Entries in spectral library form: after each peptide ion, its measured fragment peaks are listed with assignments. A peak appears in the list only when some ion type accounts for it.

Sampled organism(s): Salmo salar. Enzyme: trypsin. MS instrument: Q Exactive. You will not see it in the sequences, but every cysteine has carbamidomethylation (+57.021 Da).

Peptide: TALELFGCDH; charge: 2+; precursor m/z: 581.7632
156.0765 73 y1, 173.0920 100 b2
271.1026 49 y2, 488.1527 94 y4
635.2258 85 y5, 748.3049 66 y6
990.4265 10 y8
How sure: 99%

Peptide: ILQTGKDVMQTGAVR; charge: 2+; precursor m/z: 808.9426
175.1187 35 y1, 199.1809 42 a2
227.1751 29 b2, 355.2353 9 b3
402.2474 11 y4, 503.2944 22 y5
581.3036 6 y11 2+, 631.3522 21 y6
687.3474 79 y13-NH3 2+, 752.3992 21 y14 2+
756.4261 12 b7, 762.3890 67 y7
800.4423 10 precursor-NH3 2+, 976.4879 100 y9
1104.5779 19 y10, 1161.6033 89 y11
1262.6494 91 y12, 1390.7048 12 y13
How sure: 99%

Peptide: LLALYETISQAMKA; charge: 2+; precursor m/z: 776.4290
199.1799 61 a2, 227.1749 100 b2
298.2110 88 b3, 348.1907 13 ALY internal
400.2184 7 ISQA internal, 548.2885 13 y5
635.3134 27 y6, 748.3891 9 y7
849.4507 14 y8, 978.4953 28 y9
1141.5491 40 y10, 1254.6642 9 y11
1325.6589 24 y12
How sure: 99%

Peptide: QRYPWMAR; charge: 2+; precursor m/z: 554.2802
158.0920 27 y1-NH3, 175.1185 100 y1
268.1394 49 b2-NH3, 285.1663 26 b2
330.6675 23 y5 2+, 377.1958 15 y3
448.2299 13 b3, 545.7675 66 precursor-NH3 2+
563.2751 19 y4, 660.3281 82 y5
703.3680 17 a5, 731.3642 26 b5
823.3889 71 y6, 834.4022 21 a6
862.3975 31 b6, 905.4432 29 a7
933.4335 11 b7
How sure: 99%